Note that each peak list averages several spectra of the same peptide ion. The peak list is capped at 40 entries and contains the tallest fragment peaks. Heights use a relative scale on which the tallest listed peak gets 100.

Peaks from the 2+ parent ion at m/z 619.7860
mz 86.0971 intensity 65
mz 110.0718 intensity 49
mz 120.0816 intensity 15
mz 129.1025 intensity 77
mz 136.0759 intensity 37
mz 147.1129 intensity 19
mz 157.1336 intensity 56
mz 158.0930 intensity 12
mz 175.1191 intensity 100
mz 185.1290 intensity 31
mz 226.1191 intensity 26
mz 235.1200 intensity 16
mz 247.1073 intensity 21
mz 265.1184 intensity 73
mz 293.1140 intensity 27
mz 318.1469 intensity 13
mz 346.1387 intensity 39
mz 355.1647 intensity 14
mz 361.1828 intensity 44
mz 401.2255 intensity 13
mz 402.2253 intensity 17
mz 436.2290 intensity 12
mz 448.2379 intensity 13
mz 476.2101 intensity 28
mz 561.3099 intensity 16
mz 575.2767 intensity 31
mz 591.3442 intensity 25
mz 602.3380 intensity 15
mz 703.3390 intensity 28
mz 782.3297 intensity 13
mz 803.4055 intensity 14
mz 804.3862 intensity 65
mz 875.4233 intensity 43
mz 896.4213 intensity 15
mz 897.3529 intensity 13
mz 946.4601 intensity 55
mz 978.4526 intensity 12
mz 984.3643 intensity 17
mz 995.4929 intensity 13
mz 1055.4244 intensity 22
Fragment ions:
immonium Y 136.0759
y1-17 158.0930
y1 175.1191
a2 265.1184
b2 293.1140
b3-18 346.1387
y3 361.1828
y4 476.2101
y5 575.2767
y6 703.3390
y7 804.3862
y8 875.4233
y9 946.4601
Call: EYAATQVDGQ[Deamidated]R
P(correct): 99%
Next best: none found
Mods: deamidation on Q10
Explained intensity: 48%
Bond coverage: 8 of 10
Taxon: Escherichia coli

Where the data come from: The sample is from Escherichia coli. Fragmentation | HCD.